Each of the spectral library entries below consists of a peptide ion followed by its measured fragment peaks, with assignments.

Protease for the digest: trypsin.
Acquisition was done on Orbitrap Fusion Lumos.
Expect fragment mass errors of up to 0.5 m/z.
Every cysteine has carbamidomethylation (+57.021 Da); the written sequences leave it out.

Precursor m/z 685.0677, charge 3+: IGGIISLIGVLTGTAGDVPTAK
228.14:10 <b3>
270.26:9
296.21:8
313.27:35 <a4>
341.29:30 <b4>
353.21:8
371.28:10
399.42:9
410.29:18
416.26:65 <y4>
426.35:12 <a5>
428.28:8
452.18:11
454.30:19 <b5>
470.25:14
500.51:14
511.32:7
513.41:8 <a6>
515.41:35 <y5>
523.31:27 <b6-H2O>
528.35:11
541.40:19 <b6>
556.61:13
565.47:9
583.36:9
626.50:10 <a7>
630.47:10 <y6>
636.29:20
654.48:25 <b7>
657.39:19
669.42:8 <y7-H2O>
679.38:8 <precursor-H2O^3+>
687.37:100 <y7>
697.47:8
711.43:17
739.50:7 <a8>
756.47:23
758.39:52 <y8>
767.51:13 <b8>
792.38:11
798.43:19
806.59:11 <b9-H2O>
810.49:20 <b18-H2O^2+>
824.56:29 <b9>
827.50:19
859.51:29 <y9>
895.60:8 <a10>
898.57:24 <y10-H2O>
905.63:13 <b10-H2O>
911.49:31
916.57:69 <y10>
923.60:32 <b10>
928.54:35
929.59:10
999.56:33
1017.54:59 <y11>
1027.65:28
1036.70:10 <b11>
1112.65:35
1130.72:20 <y12>
1140.72:13
1268.69:36
1286.82:13 <y14>
1381.82:10 <y15-H2O>
Conf.: 99%

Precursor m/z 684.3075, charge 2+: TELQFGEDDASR
185.16:3
203.10:9 <a2>
213.13:2 <b2-H2O>
225.25:2
231.09:24 <b2>
242.19:8
333.27:5 <y3>
344.27:9 <b3>
361.27:4
448.25:6 <y4>
455.30:2 <b4-NH3>
472.25:5 <b4>
488.32:2
498.77:4
503.97:10 <y9-H2O^2+>
512.92:3 <y9^2+>
548.39:3
551.91:3
560.57:3
563.23:9 <y5>
569.30:4 <y10^2+>
574.48:2
586.43:3
597.10:4
601.37:2 <b5-H2O>
612.80:2
619.34:4 <b5>
625.01:2
628.46:2
643.02:2
644.07:4
653.56:2
658.26:2 <b6-H2O>
663.60:3
675.71:3
692.38:5 <y6>
731.51:3
749.32:54 <y7>
754.73:2
759.96:2
766.41:2
780.67:3
781.46:3
791.56:10
837.11:2
878.47:3 <y8-H2O>
896.38:100 <y8>
919.29:3
938.59:3
989.51:2
996.67:5
1006.48:6 <y9-H2O>
1007.48:23 <y9-NH3 or a9>
1012.51:2
1024.47:38 <y9>
1039.56:3
1102.64:5
1107.70:2
1125.65:3
1137.58:28 <y10>
1155.62:2
1168.72:3
1192.77:7
1255.66:3
Conf.: 99%